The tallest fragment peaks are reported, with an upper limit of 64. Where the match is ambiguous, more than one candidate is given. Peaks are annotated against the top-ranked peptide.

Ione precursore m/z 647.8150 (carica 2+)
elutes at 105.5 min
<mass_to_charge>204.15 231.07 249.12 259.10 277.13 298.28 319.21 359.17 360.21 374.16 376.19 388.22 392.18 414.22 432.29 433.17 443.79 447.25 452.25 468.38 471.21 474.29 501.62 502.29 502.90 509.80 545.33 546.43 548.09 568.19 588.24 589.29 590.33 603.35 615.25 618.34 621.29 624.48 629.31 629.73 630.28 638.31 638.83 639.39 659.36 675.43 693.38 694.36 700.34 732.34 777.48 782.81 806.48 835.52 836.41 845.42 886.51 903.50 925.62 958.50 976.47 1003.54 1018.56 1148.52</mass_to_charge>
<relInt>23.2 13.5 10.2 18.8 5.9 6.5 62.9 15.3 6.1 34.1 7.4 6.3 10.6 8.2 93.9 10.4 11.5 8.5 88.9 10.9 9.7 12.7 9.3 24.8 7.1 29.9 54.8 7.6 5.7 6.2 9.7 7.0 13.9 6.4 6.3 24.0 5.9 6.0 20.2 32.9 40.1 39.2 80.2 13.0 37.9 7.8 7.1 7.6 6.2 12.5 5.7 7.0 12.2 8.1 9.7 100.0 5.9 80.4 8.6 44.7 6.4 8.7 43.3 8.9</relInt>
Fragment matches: 204.15 = y2 +GK; 319.21 = y3 +D; 432.29 = y4 +L; 545.33 = y5 +L; 659.36 = y6 +N; 806.48 = y7 +F; 903.50 = y8 +P; 452.25 = y8(2+); 1018.56 = y9 +D; 509.80 = y9(2+); 277.13 = b2 +EF; 392.18 = b3 +D; 976.47 = b8; 1148.52 = b10 +DG; 414.22 = y4-18; 886.51 = y8-17; 259.10 = b2-18; 374.16 = b3-18; 471.21 = b4-18; 618.34 = b5-18; 732.34 = b6-18; 845.42 = b7-18; 958.50 = b8-18; 249.12 = a2; 638.83 = parent-18(2+); 433.17 = y4+i; 546.43 = y5+i
Possible sequences: {"EFDPFNLLDGK": "99%"}
Mods: none
Error: -6.7 ppm
Share of listed intensity explained: 68%
Bond coverage: 9 of 10
Source protein: Uncharacterized protein (AB1Y20_004864, A0AB34IYP7)
Position in protein: 54-64
Species: Prymnesium parvum

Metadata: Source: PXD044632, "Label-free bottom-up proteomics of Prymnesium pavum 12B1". This one is from Prymnesium parvum. The protein sample was treated with trypsin for digestion. Instrument: Orbitrap Fusion (fragmentation by CID). The fragment scans are low resolution (about ±0.5 m/z).